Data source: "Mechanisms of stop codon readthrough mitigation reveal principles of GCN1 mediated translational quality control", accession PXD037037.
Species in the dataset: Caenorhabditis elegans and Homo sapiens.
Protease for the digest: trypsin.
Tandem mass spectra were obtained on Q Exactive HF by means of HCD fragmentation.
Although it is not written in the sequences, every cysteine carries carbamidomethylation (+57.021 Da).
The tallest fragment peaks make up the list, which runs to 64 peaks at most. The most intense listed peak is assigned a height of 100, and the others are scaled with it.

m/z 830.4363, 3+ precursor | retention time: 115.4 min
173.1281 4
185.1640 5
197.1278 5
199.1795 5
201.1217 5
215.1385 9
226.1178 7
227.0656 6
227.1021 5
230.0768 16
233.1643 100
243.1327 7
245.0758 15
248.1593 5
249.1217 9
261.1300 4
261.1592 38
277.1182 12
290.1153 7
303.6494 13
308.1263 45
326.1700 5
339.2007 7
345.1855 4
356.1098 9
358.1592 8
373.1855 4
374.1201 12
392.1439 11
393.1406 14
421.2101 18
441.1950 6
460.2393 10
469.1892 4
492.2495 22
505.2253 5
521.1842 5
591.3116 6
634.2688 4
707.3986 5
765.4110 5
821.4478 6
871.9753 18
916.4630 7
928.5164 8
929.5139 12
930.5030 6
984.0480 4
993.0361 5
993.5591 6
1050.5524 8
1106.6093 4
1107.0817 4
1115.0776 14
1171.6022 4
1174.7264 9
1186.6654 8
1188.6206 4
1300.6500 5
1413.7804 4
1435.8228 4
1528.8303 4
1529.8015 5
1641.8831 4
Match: none found
Neutral mass: 2488.287 Da